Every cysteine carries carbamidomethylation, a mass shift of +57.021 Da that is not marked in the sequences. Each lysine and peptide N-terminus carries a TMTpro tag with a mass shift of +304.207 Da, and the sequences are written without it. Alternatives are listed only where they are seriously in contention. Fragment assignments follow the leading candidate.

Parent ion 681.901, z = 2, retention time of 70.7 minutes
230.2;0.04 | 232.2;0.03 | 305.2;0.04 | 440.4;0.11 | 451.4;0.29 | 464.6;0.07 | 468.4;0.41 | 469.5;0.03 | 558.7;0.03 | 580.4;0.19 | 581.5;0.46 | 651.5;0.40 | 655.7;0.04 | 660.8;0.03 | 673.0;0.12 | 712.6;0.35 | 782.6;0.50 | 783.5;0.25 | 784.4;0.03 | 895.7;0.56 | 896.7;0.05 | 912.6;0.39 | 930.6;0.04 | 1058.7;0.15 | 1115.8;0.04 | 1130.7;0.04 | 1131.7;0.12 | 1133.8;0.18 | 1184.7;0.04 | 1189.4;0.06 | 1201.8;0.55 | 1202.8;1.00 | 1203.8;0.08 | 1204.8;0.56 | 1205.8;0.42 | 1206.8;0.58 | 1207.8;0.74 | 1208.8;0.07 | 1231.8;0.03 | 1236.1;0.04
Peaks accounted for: none made
Peptide matches: none found

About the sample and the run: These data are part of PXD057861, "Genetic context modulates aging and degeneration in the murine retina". Sample: Mus musculus. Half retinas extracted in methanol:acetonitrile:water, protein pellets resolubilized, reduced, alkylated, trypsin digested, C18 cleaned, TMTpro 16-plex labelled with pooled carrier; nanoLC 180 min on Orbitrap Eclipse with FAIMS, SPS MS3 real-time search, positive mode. Protease used: trypsin. Precursors were fragmented using CID; instrument: Orbitrap Eclipse. Expect fragment mass errors of up to 0.5 m/z.